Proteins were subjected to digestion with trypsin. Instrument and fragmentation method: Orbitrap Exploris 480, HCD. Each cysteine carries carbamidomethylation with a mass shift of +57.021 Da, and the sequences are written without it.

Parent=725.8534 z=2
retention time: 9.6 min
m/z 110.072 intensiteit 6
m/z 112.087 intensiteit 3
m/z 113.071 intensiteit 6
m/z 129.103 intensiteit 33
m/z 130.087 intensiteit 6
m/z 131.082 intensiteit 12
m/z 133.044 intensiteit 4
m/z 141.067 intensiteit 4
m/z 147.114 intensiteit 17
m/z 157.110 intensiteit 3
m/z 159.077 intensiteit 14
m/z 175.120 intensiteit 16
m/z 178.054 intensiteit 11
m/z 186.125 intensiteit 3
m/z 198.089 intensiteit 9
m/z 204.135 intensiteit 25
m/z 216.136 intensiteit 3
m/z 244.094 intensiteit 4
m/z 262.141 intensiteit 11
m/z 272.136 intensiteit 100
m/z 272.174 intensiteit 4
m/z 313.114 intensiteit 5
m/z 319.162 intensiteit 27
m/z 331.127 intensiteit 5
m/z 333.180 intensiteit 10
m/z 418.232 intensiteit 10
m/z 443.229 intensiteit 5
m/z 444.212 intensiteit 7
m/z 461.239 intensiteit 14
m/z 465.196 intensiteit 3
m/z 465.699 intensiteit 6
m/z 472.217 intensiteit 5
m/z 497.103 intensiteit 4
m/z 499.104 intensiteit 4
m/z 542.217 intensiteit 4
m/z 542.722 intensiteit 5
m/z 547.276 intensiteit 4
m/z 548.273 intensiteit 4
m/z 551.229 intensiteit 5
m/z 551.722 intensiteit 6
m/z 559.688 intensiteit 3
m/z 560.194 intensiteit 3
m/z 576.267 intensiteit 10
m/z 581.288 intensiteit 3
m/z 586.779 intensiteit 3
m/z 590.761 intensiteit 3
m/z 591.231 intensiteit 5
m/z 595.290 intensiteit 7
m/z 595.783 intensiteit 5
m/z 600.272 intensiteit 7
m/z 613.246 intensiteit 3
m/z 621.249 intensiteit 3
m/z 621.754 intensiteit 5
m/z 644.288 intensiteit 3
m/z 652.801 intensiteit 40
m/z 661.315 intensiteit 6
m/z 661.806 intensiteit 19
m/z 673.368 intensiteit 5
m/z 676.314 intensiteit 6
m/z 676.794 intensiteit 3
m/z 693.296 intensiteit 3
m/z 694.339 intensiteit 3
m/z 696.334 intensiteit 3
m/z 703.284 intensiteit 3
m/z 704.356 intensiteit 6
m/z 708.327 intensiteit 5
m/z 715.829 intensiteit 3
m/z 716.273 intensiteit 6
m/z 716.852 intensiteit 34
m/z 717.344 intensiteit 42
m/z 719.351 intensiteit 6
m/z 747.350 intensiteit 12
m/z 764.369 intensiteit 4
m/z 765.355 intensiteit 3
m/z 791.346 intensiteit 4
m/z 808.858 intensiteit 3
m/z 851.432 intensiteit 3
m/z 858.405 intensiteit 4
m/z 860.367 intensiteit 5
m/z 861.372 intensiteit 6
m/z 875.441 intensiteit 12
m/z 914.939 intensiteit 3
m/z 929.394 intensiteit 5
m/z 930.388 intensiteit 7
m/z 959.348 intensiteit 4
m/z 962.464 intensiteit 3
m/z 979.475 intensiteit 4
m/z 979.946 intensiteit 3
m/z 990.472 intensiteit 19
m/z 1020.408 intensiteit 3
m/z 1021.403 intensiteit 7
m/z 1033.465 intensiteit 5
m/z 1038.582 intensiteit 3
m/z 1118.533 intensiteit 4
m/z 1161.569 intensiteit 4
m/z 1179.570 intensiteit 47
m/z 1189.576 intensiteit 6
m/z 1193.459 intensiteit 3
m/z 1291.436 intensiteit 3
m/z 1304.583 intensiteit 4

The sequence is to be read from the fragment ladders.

For the precursor at m/z 725.8534 in charge state 2+, the neutral mass is 1449.692 Da.

From the C-terminus, the y series, with water plus one proton (19.018) as its origin:
y1 147.114: +128.096 = K
y2 262.141: +115.027 = D
y3 333.180: +71.039 = A
y4 461.239: +128.059 = Q
y5 576.267: +115.028 = D
y6 704.356: +128.089 = K
y7 851.432: +147.076 = F
y8 979.475: +128.043 = Q
y10 1179.570: +200.095 = a gap that could be A + E
MH+ exceeds the last y ion by 271.13, corresponding to a gap that could be D + R

b series (read from the N-terminus; start 1.007, a proton):
b2 272.136: +271.129 = a gap that could be D + R
b4 472.217: +200.081 = a gap that could be A + E
b5 600.272: +128.055 = Q
b6 747.350: +147.078 = F
b7 875.441: +128.091 = K
b8 990.472: +115.031 = D
b9 1118.533: +128.061 = Q
b10 1189.576: +71.043 = A
Delta (MH+ - H2O - last b): 243.11 = a gap that could be D + K, or G + W

Partial sequence: [271.129 Da][200.081 Da]QFKDQADK.

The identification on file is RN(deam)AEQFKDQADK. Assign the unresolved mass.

- RN(deam): calculated 271.128, observed 271.129
- AE: calculated 200.080, observed 200.081
Total: 1449.685 Da calculated, 1449.692 Da from the precursor.

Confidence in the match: confident, 99%
Fragment matches:
112.087 Imm-R-NH3
129.103 y1-H2O
130.087 y1-NH3
147.114 y1
244.094 DQ internal
262.141 y2
272.136 b2
333.180 y3
443.229 y4-H2O
444.212 y4-NH3
461.239 y4
472.217 b4
576.267 y5
581.288 y10-H2O++
586.779 b10-NH3++
595.290 b10++
600.272 b5
644.288 b11-NH3++
652.801 b11++
704.356 y6
716.852 precursor-H2O++
717.344 precursor-NH3++
719.351 a6
747.350 b6
851.432 y7
858.405 b7-NH3
875.441 b7
962.464 y8-NH3
979.475 y8
990.472 b8
1118.533 b9
1161.569 y10-H2O
1179.570 y10
1189.576 b10
1304.583 b11